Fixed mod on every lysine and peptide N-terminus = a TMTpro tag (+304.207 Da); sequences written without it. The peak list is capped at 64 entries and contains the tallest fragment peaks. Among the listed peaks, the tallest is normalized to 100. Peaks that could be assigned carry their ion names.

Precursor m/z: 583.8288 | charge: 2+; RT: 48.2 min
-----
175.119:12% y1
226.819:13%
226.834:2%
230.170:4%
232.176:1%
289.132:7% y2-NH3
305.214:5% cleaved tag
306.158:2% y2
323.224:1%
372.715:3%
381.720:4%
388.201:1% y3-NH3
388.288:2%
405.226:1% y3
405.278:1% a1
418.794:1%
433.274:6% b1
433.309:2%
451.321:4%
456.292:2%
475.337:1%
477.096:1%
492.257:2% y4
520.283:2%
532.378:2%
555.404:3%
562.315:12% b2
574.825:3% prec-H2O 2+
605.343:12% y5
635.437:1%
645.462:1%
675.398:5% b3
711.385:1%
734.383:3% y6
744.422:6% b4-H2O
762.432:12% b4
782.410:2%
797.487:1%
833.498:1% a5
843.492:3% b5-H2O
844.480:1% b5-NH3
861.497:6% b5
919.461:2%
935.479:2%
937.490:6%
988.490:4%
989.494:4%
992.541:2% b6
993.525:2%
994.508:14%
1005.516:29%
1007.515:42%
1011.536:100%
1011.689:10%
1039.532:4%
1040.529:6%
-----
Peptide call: QEISVMR (99%)
Mods: only the fixed ones
Elemental formula: C43[13C]7H88N12[15N]2O15S
Calculated mass: 1165.6450 Da
Matched intensity: 27%
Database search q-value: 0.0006

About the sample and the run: The proteins underwent trypsin digestion. Data were collected on Orbitrap Fusion Lumos.